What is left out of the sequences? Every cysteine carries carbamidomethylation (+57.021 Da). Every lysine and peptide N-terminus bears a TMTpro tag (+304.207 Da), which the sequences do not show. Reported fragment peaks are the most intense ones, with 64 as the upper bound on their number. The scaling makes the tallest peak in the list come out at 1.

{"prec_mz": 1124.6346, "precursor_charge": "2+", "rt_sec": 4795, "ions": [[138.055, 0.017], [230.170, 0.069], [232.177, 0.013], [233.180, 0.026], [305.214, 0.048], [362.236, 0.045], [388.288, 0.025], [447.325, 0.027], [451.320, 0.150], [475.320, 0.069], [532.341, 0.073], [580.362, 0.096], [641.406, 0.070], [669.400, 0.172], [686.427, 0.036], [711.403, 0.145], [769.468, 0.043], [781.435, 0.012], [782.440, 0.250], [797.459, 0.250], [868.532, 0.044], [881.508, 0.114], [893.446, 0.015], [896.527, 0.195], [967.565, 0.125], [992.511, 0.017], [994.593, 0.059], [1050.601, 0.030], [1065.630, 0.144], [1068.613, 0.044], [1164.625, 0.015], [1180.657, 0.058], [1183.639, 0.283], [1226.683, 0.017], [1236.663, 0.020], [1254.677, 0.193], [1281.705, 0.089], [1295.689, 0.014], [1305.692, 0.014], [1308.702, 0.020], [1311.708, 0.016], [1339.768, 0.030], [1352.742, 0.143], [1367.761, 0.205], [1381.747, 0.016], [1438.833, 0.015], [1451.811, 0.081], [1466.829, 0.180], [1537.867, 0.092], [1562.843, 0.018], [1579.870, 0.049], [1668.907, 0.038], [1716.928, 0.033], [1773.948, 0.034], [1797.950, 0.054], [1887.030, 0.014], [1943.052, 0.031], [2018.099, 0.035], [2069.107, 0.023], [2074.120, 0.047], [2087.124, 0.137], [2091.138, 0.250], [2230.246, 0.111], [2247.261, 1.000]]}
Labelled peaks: y1+ +K = 451.320, y2+ +E = 580.362, y3+ +M = 711.403, y4+ +A = 782.440, y5+ +V = 881.508, y6+ +L = 994.593, y7+ +A = 1065.630, y8+ +D = 1180.657, y9+ +T = 1281.705, y10+ +A = 1352.742, y11+ +V = 1451.811, y12+ +Q = 1579.870, y13+ +H = 1716.928, y14+ +G = 1773.948, y15+ +L = 1887.030, b1+ +G = 362.236, b2+ +L = 475.320, b3+ +G = 532.341, b4+ +H = 669.400, b5+ +Q = 797.459, b6+ +V = 896.527, b7+ +A = 967.565, b8+ +T = 1068.613, b9+ +D = 1183.639, b10+ +A = 1254.677, b11+ +L = 1367.761, b12+ +V = 1466.829, b13+ +A = 1537.867, b14+ +M = 1668.907, b15+ +E = 1797.950, y12-NH3+ = 1562.843, y12-H2O++ = 781.435, b8-H2O+ = 1050.601, b10-H2O+ = 1236.663, a2+ = 447.325, a4+ = 641.406, a5+ = 769.468, a6+ = 868.532, a10+ = 1226.683, a11+ = 1339.768, a12+ = 1438.833, intact tag = 305.214
Putative IDs:
  GLGHQVATDALVAMEK, very strong
Modified residues: only the fixed ones
Calculated mass: 2247.2542 Da
Matched intensity: 66%
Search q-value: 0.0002
Taxon: Rattus norvegicus

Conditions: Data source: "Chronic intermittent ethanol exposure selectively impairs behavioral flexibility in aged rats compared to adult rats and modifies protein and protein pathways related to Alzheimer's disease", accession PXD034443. Sample species: Rattus norvegicus. Experimental condition: material: hippocampus; time: young adult (8 weeks old at start); tmt mix: ethanol gavage and water gavage rats; fraction: 3. Peptides were generated by digestion with trypsin. The experiment used Q Exactive HF as its mass spectrometer.